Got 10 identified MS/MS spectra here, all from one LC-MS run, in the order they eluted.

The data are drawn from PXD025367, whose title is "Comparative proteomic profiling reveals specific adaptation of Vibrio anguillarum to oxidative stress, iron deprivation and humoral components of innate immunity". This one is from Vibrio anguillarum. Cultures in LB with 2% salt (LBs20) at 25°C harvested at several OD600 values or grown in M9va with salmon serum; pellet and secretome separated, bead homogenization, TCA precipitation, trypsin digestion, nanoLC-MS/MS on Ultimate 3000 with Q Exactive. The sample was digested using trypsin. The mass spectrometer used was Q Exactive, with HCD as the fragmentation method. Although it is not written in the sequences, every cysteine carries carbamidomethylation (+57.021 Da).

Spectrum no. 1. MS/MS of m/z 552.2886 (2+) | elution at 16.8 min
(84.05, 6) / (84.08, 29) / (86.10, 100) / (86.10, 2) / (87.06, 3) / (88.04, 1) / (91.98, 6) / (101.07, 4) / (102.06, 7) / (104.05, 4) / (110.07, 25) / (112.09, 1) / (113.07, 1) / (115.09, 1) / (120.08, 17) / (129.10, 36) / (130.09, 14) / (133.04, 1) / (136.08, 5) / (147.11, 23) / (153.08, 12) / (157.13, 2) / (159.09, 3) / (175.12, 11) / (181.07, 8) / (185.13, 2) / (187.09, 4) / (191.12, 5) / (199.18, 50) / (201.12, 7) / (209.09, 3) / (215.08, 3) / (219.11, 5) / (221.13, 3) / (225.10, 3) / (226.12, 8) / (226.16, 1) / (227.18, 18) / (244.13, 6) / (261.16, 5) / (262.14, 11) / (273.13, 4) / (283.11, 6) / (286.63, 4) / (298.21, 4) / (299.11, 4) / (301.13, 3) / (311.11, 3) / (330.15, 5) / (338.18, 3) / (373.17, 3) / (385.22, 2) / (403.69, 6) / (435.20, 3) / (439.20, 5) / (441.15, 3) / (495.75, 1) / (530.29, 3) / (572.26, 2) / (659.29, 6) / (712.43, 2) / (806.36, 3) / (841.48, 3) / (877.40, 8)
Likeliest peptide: LIAFSHMER (confidence 99%)
Molecular formula: C49H78N14O13S
Organism: Vibrio anguillarum
Assignments: imm. E-H2O 84.05, imm. L/I 86.10, imm. E 102.06, imm. M 104.05, imm. H 110.07, imm. R-NH3 112.09, imm. F 120.08, internal IA-CO 157.13, y1 175.12, internal IA 185.13, internal AF-CO 191.12, a2 199.18, internal AF 219.11, internal SH 225.10, b2 227.18, y4^2 286.63, b3 298.21, y5^2 330.15, y6^2 403.69, y3 435.20, y7^2 439.20, y8^2 495.75, y4 572.26, y5 659.29, y6 806.36, y7 877.40

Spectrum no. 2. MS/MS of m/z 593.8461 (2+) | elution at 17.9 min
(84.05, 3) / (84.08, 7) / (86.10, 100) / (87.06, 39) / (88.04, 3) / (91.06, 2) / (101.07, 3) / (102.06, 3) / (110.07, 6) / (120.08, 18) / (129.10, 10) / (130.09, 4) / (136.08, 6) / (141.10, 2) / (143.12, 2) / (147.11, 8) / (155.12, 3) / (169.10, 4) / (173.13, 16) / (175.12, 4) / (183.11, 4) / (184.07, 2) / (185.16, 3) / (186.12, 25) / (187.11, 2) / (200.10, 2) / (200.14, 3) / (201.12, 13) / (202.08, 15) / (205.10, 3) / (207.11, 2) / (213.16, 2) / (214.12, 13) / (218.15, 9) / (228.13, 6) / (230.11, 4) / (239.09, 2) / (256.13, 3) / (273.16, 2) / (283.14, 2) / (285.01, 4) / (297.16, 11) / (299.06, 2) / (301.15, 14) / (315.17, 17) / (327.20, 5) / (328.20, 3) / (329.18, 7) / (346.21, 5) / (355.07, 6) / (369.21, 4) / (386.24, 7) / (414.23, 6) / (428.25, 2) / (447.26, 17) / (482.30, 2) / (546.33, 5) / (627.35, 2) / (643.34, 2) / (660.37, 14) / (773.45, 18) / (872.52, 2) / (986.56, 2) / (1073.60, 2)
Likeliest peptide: ISNVLNVTQAK (confidence 99%)
Molecular formula: C51H91N15O17
Assignments: imm. Q-NH3 84.05, imm. K-NH3 84.08, imm. L/I 86.10, imm. N 87.06, imm. Q 101.07, y1-H2O 129.10, y1-NH3 130.09, y1 147.11, a2 173.13, b2-H2O 183.11, internal SN-H2O 184.07, internal VL-CO 185.16, internal NV-CO 186.12, internal QA 200.10, y2-H2O 200.14, b2 201.12, internal SN 202.08, internal VL 213.16, internal NV 214.12, y2 218.15, internal LN 228.13, internal TQ 230.11, internal SNV-H2O 283.14, b3-H2O 297.16, internal SNV 301.15, b3 315.17, internal NVL 327.20, y3-H2O 328.20, y3-NH3 329.18, y3 346.21, a4 386.24, b4 414.23, y8-NH3^2 428.25, y4 447.26, y5 546.33, y6-NH3 643.34, y6 660.37, y7 773.45, y8 872.52, y9 986.56, y10 1073.60

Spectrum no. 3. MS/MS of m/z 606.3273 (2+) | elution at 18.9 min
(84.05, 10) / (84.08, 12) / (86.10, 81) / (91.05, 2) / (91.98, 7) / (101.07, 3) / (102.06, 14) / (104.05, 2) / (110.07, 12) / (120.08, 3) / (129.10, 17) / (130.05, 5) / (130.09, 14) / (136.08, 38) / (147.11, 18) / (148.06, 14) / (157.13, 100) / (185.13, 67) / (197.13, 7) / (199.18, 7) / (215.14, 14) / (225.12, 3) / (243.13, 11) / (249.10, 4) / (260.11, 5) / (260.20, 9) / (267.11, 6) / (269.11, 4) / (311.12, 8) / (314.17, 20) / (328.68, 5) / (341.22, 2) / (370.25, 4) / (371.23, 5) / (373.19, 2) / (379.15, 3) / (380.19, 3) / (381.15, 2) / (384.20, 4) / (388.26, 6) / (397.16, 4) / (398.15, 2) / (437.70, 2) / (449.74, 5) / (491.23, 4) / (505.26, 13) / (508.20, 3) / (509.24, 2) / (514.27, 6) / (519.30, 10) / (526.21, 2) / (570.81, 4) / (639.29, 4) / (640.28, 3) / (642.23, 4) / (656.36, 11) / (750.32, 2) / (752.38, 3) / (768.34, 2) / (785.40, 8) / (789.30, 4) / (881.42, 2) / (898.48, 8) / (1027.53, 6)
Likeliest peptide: ALEIEHMQLK (confidence 99%)
Molecular formula: C53H90N14O16S
Organism: Vibrio anguillarum
Assignments: imm. E-H2O 84.05, imm. K-NH3 84.08, imm. L/I 86.10, imm. Q 101.07, imm. E 102.06, imm. M 104.05, imm. H 110.07, y1-H2O 129.10, y1-NH3 130.09, y1 147.11, a2 157.13, b2 185.13, internal LE-CO 215.14, internal LE-H2O 225.12, internal LE 243.13, internal EH-H2O 249.10, internal MQ 260.11, y2 260.20, internal EH 267.11, internal HM 269.11, b3 314.17, y5^2 328.68, y3-H2O 370.25, y3-NH3 371.23, internal MQL 373.19, internal IEH 380.19, y6-H2O^2 384.20, y3 388.26, internal HMQ 397.16, internal EHM 398.15, y7^2 449.74, y8-H2O^2 505.26, internal EIEH 509.24, y8^2 514.27, y4 519.30, internal EHMQ 526.21, y9^2 570.81, y5 656.36, y6 785.40, y7 898.48, y8 1027.53

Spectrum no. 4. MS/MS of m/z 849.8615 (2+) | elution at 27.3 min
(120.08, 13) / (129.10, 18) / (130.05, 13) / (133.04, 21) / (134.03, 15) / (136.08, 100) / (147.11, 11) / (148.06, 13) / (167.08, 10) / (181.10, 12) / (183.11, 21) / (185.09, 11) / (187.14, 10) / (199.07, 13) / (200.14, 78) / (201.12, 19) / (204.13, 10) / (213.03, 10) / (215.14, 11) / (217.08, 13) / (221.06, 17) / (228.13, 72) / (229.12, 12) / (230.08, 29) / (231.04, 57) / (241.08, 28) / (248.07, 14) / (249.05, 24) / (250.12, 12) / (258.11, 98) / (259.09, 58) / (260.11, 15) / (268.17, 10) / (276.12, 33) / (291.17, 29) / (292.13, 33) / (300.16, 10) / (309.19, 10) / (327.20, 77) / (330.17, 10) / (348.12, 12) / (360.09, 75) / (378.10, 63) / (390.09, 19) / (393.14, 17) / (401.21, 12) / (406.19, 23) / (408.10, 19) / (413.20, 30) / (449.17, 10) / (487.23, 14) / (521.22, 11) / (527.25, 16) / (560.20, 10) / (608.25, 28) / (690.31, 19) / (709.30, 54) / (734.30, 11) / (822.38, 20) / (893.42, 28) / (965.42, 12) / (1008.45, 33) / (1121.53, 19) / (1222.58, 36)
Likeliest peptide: NLVCSCPSIDNYQE (confidence 90%)
Molecular formula: C69H107N19O27S2
Organism: Vibrio anguillarum
Assignments: y1-H2O 130.05, imm. C(cam) 133.04, imm. Y 136.08, y1 148.06, a2 200.14, b2 228.13, y2-H2O 258.11, y2-NH3 259.09, y2 276.12, b3-H2O 309.19, b3 327.20, internal CSC-H2O 390.09, internal DNY 393.14, internal CSC 408.10, internal PSID 413.20, b4 487.23, internal PSIDN 527.25, internal PSIDNY 690.31, b6 734.30, y8 965.42

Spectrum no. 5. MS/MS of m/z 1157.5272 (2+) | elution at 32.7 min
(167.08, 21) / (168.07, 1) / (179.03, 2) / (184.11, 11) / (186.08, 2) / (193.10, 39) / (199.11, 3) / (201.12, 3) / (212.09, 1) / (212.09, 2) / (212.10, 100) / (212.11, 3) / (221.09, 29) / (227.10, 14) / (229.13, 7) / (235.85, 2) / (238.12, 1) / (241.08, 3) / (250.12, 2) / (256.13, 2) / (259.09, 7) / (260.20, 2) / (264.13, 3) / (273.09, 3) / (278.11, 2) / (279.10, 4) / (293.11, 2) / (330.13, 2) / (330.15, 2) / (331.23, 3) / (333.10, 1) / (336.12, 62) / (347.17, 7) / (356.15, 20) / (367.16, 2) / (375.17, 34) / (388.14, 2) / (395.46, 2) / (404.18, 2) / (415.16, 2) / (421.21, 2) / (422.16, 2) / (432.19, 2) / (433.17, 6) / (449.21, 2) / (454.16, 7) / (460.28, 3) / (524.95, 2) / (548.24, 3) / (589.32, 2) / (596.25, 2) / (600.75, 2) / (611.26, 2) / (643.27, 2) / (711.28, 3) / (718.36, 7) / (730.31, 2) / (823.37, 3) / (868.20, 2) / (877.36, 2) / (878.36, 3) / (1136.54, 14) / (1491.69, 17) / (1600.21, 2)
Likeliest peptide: GYDLPNYPEEPSAYEEEAIK (confidence 99%)
Molecular formula: C104H148N22O38
Assignments: a2 193.10, b2 221.09, internal PSA-H2O 238.12, internal PSA 256.13, y2 260.20, internal EEA 330.13, y3 331.23, b3 336.12, internal PEE 356.15, internal PNY 375.17, internal EEE 388.14, a4 421.21, internal YEE 422.16, b4 449.21, y4 460.28, internal PSAYE 548.24, y5 589.32, internal PEEPSA 611.26, b6-NH3 643.27, y6 718.36, internal PNYPEE 730.31, b7 823.37, y10 1136.54, y13 1491.69

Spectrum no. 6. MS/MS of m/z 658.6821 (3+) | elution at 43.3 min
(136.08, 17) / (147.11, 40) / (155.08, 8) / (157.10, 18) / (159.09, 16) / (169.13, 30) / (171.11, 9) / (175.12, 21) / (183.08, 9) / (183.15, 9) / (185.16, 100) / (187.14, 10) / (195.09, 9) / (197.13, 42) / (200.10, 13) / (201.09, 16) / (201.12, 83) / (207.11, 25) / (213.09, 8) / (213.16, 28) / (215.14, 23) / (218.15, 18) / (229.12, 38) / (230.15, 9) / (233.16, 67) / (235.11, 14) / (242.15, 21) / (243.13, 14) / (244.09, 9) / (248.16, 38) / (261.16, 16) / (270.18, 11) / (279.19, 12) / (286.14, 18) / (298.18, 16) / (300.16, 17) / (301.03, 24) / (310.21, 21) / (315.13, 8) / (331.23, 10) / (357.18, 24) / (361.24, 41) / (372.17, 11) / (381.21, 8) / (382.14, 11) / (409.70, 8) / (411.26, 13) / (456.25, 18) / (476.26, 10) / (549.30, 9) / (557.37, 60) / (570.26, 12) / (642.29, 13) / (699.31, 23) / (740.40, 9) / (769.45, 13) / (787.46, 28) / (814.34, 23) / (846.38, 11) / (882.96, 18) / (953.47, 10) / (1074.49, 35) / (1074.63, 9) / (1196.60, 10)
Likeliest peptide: FLDEHGFLDIETPVLTK (confidence 99%)
Molecular formula: C92H140N20O28
Organism: Vibrio anguillarum
Assignments: y1 147.11, y2-H2O 230.15, a2 233.16, y2 248.16, b2 261.16, y5-H2O^2 270.18, y5^2 279.19, internal TPV 298.18, internal PVL 310.21, y3 361.24, internal DEH 382.14, internal TPVL 411.26, y5 557.37, b5 642.29, b6 699.31, y7-H2O 769.45, y7 787.46, b7 846.38, b9 1074.49

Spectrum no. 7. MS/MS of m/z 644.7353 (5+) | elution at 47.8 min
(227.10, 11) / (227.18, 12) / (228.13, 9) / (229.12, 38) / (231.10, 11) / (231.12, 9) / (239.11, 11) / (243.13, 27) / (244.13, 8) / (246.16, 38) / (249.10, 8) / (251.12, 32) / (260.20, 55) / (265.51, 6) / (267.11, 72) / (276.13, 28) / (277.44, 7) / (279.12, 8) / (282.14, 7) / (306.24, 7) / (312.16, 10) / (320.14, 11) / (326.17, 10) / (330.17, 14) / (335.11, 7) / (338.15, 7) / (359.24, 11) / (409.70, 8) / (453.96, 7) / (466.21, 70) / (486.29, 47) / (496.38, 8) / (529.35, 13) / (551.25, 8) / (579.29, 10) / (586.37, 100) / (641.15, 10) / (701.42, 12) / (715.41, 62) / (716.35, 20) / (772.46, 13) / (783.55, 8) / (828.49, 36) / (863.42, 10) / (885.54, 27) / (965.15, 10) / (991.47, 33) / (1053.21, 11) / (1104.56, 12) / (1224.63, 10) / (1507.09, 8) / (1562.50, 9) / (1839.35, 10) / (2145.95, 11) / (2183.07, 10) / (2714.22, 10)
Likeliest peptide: HEAQLGEGAAHEEALAFMVETILASKPELK (confidence 90%)
Molecular formula: C142H227N37O46S
Organism: Vibrio anguillarum
Assignments: a2 239.11, b2-H2O 249.10, y2 260.20, b2 267.11, internal VET-H2O 312.16, b3-H2O 320.14, internal VET 330.17, b3 338.15, b4 466.21, y4 486.29, b5 579.29, y6 701.42, y7 772.46, y8 885.54

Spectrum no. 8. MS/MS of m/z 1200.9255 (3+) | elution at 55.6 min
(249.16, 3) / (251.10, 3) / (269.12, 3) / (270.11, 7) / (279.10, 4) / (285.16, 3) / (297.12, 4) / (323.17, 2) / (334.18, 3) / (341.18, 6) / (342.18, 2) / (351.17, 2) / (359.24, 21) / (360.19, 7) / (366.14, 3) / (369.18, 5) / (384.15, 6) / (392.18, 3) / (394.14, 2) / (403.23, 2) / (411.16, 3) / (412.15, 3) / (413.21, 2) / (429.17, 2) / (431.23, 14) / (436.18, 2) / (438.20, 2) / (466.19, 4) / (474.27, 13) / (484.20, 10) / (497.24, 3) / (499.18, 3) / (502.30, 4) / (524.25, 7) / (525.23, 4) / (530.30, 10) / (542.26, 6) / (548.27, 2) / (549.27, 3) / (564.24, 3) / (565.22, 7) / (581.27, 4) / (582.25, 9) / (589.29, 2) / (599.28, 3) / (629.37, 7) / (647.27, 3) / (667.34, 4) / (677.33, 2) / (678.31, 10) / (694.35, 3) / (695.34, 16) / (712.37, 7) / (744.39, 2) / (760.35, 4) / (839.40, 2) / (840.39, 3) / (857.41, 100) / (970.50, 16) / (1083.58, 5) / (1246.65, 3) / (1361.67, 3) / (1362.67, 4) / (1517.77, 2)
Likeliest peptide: EANNLGIPVYAVVDTNSNPDGVDYIIPGNDDAIR (confidence 90%)
Molecular formula: C156H242N42O56
Organism: Vibrio anguillarum
Assignments: internal DY-CO 251.10, internal PGN 269.12, internal PDG 270.11, internal DY 279.10, internal NLG 285.16, b3-H2O 297.12, internal VYA 334.18, internal NNL 342.18, y3 359.24, internal PVY 360.19, internal PDGV 369.18, internal NPDG 384.15, internal DYI 392.18, b4-H2O 411.16, b4-NH3 412.15, internal ANNL 413.21, b4 429.17, internal PVYA 431.23, y4 474.27, internal PDGVD 484.20, internal PGNDD 499.18, b5-H2O 524.25, b5-NH3 525.23, internal PVYAV 530.30, b5 542.26, b6-H2O 581.27, b6-NH3 582.25, y5 589.29, b6 599.28, internal PVYAVV 629.37, internal PDGVDY 647.27, b7-H2O 694.35, b7-NH3 695.34, b7 712.37, y7 760.35, y8-H2O 839.40, y8-NH3 840.39, y8 857.41, y9 970.50, y10 1083.58, y11 1246.65, y12 1361.67, y12+i 1362.67, y14 1517.77

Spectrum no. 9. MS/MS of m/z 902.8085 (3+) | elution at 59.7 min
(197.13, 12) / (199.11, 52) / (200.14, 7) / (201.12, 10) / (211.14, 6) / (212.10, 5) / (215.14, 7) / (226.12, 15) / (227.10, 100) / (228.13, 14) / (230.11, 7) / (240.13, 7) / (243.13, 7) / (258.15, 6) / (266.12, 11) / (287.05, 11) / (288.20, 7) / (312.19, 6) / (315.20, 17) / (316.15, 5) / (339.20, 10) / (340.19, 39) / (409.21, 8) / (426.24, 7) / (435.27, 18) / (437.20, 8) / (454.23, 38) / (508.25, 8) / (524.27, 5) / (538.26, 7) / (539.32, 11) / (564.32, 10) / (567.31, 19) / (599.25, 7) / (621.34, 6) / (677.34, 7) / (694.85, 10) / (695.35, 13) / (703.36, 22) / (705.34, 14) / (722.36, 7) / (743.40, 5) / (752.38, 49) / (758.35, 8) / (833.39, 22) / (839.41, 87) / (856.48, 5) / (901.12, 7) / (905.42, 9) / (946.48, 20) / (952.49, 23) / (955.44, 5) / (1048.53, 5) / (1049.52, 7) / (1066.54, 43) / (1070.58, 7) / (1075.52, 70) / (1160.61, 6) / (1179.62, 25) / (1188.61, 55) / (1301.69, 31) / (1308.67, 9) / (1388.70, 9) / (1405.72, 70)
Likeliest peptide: GIFSYHQLEIIPELNLSGMEFLR (confidence 98%)
Molecular formula: C125H192N30O35S
Organism: Vibrio anguillarum
Assignments: internal PE-CO 199.11, internal LN-CO 200.14, internal LS 201.12, internal IP 211.14, internal LE-CO 215.14, internal PE 227.10, internal LN 228.13, internal LSG-H2O 240.13, internal LE 243.13, internal LSG 258.15, internal HQ 266.12, y2 288.20, internal IPE 340.19, y3 435.27, internal PELN 454.23, internal HQLE 508.25, b9^2 538.26, y4 564.32, internal PELNL 567.31, y5-H2O 677.34, y12-NH3^2 694.85, y5 695.35, y12^2 703.36, b6 705.34, y6 752.38, b7 833.39, y7 839.41, b8 946.48, y8 952.49, y9-H2O 1048.53, y9-NH3 1049.52, y9 1066.54, b9 1075.52, a10 1160.61, y10 1179.62, b10 1188.61, b11 1301.69, y11 1308.67, y12-NH3 1388.70, y12 1405.72

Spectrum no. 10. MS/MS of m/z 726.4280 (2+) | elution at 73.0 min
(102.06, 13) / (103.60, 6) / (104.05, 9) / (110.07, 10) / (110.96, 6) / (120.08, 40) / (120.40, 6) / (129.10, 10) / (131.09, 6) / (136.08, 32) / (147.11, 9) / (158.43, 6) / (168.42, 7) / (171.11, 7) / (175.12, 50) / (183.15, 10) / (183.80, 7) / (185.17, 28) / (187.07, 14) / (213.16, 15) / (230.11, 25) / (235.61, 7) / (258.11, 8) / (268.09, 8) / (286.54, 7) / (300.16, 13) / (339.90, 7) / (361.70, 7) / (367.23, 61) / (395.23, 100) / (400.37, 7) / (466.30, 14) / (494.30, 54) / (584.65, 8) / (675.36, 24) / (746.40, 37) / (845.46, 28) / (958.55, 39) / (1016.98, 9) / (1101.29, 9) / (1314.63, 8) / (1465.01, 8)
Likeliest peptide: (pyro)-QGLLVLVAGMNVVR (confidence 90%)
Molecular formula: C65H114N18O17S
Organism: Vibrio anguillarum
Assignments: imm. M 104.05, internal GL 171.11, y1 175.12, internal LV-CO 185.17, internal LV 213.16, a4 367.23, b4 395.23, a5 466.30, b5 494.30, y6 675.36, y7 746.40, y8 845.46, y9 958.55